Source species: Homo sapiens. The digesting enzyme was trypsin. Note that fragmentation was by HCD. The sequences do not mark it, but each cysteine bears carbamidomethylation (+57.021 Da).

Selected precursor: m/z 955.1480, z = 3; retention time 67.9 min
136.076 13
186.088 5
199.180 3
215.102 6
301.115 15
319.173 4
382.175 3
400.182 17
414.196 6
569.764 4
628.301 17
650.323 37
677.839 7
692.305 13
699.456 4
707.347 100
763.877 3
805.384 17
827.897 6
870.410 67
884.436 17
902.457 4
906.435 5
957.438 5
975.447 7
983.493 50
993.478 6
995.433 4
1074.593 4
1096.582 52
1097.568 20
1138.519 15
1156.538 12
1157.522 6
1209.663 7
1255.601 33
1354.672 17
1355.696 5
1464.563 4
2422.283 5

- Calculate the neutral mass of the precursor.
  2862.422 Da, calculated as (m/z − 1.00728) × 3.

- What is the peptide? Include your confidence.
  DLYHYITSYVVDGQIIIYGPAYSGR 99%

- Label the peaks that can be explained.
  imm Y 136.076; internal GQ 186.088; internal VD 215.102; internal DGQ 301.115; y3 319.173; internal VDGQ 400.182; internal DGQI 414.196; b9-H2O^2+ 569.764; b10^2+ 628.301; y6 650.323; b11^2+ 677.839; b5 692.305; y7 707.347; b6 805.384; b14^2+ 827.897; y8 870.410; b15^2+ 884.436; b7 906.435; b8-H2O 975.447; y9 983.493; b8 993.478; y10 1096.582; b9-H2O 1138.519; b9 1156.538; y11 1209.663; b10 1255.601; b11 1354.672

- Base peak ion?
  The signal at m/z 707.347 corresponds to y7, namely the last 7 residues (GPAYSGR), charge 1+.

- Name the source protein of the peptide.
  Pregnancy-specific beta-1-glycoprotein 11 (PSG11, Q9UQ72), residues 74 to 98 (not unique: other genes encoding it, 3).